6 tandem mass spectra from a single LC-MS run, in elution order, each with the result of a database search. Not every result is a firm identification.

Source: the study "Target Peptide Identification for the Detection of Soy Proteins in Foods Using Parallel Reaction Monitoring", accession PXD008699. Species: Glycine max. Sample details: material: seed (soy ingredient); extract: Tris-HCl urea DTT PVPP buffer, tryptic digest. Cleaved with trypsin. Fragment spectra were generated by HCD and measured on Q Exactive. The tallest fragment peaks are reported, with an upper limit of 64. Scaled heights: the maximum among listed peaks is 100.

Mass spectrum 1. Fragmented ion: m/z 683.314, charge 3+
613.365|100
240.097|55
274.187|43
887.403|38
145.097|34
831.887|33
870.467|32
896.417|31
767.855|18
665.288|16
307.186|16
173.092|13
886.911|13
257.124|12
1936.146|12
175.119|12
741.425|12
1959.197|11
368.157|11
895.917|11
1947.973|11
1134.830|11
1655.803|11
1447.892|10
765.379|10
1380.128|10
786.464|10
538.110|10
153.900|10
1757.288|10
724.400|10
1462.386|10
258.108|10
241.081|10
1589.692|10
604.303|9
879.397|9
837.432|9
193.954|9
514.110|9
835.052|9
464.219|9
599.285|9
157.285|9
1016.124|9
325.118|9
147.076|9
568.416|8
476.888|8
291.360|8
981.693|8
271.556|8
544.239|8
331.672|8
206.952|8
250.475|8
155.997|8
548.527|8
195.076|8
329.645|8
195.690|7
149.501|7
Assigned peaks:
y1 +R 175.119
y2 +V 274.187
y5 +PLE 613.365
y5++ 307.186
y6 +Q 741.425
y7 +E 870.467
y12++ 767.855
y13++ +Q 831.887
y14++ +Q 895.917
b2 +EQ 258.108
y6-NH3 724.400
y14-H2O++ 886.911
y14-NH3++ 887.403
b2-H2O 240.097
b2-NH3 241.081
b3-H2O 368.157
internal QQ 257.124
Assignment: EQQQEQQQEEQPLEVR + a sodium ion in place of a proton (+21.982 Da) (site open) [90%]

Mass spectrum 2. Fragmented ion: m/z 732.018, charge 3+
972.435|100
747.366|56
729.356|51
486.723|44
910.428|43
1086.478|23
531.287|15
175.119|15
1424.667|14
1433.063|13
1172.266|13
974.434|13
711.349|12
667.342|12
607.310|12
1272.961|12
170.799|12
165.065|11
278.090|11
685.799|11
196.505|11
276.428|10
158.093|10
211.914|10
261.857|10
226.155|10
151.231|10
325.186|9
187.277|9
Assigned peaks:
y1 +R 175.119
y4 +ENL 531.287
y8 972.435
y8++ 486.723
y9 +N 1086.478
b3 +(+57.02)-VPA 325.186
b7 747.366
b8 +Y 910.428
y1-NH3 158.093
b7-H2O 729.356
a2 226.155
Assignment: (+57.02)-VPAGTTYYVVNPDNDENLR [40%]

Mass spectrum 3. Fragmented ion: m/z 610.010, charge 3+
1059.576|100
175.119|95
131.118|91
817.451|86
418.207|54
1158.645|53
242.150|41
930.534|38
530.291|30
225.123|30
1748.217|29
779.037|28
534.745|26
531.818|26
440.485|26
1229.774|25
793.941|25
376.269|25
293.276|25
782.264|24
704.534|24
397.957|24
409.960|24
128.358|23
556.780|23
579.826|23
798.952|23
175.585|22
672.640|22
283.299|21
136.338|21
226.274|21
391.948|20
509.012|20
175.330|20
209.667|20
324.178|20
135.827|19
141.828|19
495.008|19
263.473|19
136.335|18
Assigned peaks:
y1 +R 175.119
y6 817.451
y7 +I 930.534
y8 +E 1059.576
y8++ 530.291
y9 +V 1158.645
y9++ 579.826
y13++ 793.941
b2 +LQ 242.150
b2-NH3 225.123
Assignment: LQESVIVEISK(+57.02)EQIR [25%]; alternatively LQESVIVEISKE(+57.02)QIR [10%]

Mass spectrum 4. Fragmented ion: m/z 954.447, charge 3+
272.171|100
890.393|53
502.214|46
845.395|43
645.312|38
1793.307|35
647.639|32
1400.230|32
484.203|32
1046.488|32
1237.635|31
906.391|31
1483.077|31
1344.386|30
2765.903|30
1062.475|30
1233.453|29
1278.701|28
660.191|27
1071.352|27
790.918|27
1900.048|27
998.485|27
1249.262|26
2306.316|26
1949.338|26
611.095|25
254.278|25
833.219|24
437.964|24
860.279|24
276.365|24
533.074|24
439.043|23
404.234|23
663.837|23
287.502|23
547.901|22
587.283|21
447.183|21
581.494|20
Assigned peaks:
y2 +PR 272.171
y6 645.312
y8 +M(+15.99)N 906.391
y10 +GV 1062.475
b5 502.214
b8 +LMV 845.395
y10-CH4SO 998.485
b5-H2O 484.203
Assignment: ISGEDLMVQAQPGVTC(+57.02)LGVM(+15.99)NGGMQPR [40%]; alternatively ISGEDLM(+15.99)VQAQPGVTC(+57.02)LGVMNGGMQPR [20%]

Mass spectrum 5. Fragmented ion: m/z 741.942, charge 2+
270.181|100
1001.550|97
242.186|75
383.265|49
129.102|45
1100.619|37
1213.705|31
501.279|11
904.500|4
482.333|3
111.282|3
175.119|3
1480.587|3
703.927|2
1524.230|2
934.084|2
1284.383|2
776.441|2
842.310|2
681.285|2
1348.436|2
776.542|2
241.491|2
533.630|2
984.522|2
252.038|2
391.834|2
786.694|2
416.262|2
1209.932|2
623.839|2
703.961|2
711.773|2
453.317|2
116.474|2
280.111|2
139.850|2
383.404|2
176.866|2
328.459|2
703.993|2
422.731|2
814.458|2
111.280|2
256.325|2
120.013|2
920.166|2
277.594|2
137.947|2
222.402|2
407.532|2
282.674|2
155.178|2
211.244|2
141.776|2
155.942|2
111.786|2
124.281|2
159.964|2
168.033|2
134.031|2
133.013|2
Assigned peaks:
y1 +R 175.119
y4 +VAA 416.262
y7 +NFV 776.441
y8 +Q 904.500
y9 +P 1001.550
y9++ 501.279
y10 +V 1100.619
y11 +I 1213.705
b2 +(+57.02)-VL 270.181
b3 +I 383.265
b4 +V 482.333
y9-NH3 984.522
a1 129.102
a2 242.186
Assignment: (+57.02)-VLIVPQNFVVAAR [60%]

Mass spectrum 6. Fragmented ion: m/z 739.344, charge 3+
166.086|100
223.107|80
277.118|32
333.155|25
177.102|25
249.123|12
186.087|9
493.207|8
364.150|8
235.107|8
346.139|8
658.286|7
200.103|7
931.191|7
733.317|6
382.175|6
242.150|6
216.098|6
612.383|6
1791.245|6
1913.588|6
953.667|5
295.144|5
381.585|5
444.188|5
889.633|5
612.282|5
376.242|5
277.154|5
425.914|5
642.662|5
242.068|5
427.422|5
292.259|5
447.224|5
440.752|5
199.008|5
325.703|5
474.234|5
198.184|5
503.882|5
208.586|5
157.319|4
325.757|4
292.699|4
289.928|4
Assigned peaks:
y1 +F 166.086
y2 +G 223.107
b2 +FE 277.118
b3 +S 364.150
b5 +FF 658.286
y3-H2O 333.155
y4-NH3 447.224
b3-H2O 346.139
b4-H2O 493.207
a2 249.123
internal QG 186.087
internal AQ 200.103
internal QS 216.098
internal SF 235.107
internal LQ 242.150
internal YL 277.154
internal FF 295.144
internal SFF 382.175
Assignment: FESFFLSSTEAQQSYLQGF [90%]
Calculated monoisotopic mass: 2215.0110 Da; Bond coverage: 5 of 18